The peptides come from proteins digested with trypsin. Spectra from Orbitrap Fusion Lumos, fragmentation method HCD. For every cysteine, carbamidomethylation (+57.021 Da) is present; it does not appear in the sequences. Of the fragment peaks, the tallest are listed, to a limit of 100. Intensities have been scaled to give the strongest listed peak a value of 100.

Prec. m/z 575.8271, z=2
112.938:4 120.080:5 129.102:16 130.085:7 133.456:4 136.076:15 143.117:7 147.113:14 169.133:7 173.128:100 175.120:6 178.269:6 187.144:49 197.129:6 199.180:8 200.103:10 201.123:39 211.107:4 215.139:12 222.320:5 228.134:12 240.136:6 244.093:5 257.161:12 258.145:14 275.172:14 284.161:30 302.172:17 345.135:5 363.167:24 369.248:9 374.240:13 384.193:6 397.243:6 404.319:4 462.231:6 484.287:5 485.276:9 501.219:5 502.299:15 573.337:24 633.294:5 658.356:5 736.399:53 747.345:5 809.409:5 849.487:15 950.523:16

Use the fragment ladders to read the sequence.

Precursor: m/z 575.8271; charge: 2+; neutral mass: 1149.640 Da.

Take water plus a proton (19.018) as the start and read the y series from the C-terminus:
y1 147.113: +128.095 = K
y2 275.172: +128.059 = Q
y3 374.240: +99.068 = V
y4 502.299: +128.059 = Q
y5 573.337: +71.038 = A
y6 736.399: +163.062 = Y
y7 849.487: +113.088 = L/I
y8 950.523: +101.036 = T
MH+ minus the last y ion: 200.12 = a gap that could be L/I + S, or T + V

b ladder, starting at 1.007 for a proton, read from the N-terminus:
b2 201.123: +200.116 = a gap that could be L/I + S, or T + V
b3 302.172: +101.049 = T

These singly charged ions give only part of the sequence: [200.116]TLYAQVQK. Leu and Ile weigh the same, so both are written L.

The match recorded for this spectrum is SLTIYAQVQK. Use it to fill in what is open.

SL accounts for the 200.116 gap (calc. 200.116).
Whole peptide: calculated 1149.639 Da, measured 1149.640.

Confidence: 0.99
Marked peaks: 147.113 is y1+, 275.172 is y2+, 374.240 is y3+, 502.299 is y4+, 573.337 is y5+, 736.399 is y6+, 849.487 is y7+, 950.523 is y8+, 201.123 is b2+, 302.172 is b3+, 129.102 is y1-H2O+, 130.085 is y1-NH3+, 257.161 is y2-H2O+, 258.145 is y2-NH3+, 484.287 is y4-H2O+, 485.276 is y4-NH3+, 284.161 is b3-H2O+, 397.243 is b4-H2O+, 173.128 is a2+, 187.144 is int. LT-CO, 197.129 is int. LT-H2O, 200.103 is int. AQ, 215.139 is int. LT, 228.134 is int. QV, 363.167 is int. YAQ, 136.076 is imm(Y)